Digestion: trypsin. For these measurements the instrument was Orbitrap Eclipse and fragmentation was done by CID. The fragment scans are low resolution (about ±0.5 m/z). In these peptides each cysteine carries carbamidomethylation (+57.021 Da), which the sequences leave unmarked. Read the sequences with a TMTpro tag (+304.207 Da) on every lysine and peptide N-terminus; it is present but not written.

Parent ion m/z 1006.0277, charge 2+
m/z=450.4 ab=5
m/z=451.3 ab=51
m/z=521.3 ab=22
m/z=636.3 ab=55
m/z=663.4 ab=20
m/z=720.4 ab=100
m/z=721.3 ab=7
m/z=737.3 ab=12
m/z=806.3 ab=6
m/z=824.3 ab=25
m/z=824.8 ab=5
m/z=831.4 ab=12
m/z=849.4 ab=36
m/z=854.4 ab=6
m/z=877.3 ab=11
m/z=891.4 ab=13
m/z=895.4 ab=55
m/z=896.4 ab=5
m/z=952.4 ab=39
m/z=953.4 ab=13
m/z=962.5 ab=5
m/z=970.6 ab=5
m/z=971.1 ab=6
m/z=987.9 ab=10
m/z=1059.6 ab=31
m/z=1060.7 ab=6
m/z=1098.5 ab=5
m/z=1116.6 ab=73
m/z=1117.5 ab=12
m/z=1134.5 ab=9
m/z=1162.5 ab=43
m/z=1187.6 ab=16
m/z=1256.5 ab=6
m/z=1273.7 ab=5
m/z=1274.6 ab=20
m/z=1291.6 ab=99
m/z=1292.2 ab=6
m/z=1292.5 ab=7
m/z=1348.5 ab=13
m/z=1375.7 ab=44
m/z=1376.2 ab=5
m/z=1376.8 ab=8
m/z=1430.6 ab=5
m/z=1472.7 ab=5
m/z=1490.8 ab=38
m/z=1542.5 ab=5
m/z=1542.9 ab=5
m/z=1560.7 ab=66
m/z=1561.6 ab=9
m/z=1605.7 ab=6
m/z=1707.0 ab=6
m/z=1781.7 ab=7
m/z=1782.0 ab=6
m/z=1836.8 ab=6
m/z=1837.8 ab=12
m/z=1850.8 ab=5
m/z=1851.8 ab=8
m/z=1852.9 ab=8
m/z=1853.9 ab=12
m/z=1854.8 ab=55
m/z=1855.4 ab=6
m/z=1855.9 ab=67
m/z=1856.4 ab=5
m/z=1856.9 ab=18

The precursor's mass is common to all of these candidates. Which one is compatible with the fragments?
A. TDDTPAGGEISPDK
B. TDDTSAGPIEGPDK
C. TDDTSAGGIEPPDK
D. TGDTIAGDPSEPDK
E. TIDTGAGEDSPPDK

B, i.e. TDDTSAGPIEGPDK. Matched b and y ions by option: 12 for A, 22 for B, 17 for C, 5 for D and 6 for E.

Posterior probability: 99%
What each peak is:
- 720.4: y4+
- 1291.6: b10+
- 1116.6: y8+
- 1560.7: b13+
- 636.3: b3+
- 895.4: b6+
- 451.3: y1+
- 1375.7: y11+
- 1162.5: b9+
- 952.4: b7+
- 1490.8: y12+
- 849.4: y5+
- 1059.6: y7+
- 824.3: b5+
- 521.3: b2+
- 1274.6: y10+
- 663.4: y3+
- 1187.6: y9+
- 1348.5: b11+
- 953.4: b7+ isotope
- 831.4: y5-H2O+
- 1117.5: y8+ isotope
- 737.3: b4+
- 877.3: b6-H2O+
- 1561.6: b13+ isotope
- 721.3: y4+ isotope
- 806.3: b5-H2O+
- 1060.7: y7+ isotope
- 1605.7: y13+
- 1256.5: y10-H2O+
- 896.4: b6+ isotope
- 962.5: y6+
- 1098.5: y8-H2O+
- 1472.7: y12-H2O+
- 1273.7: b10-H2O+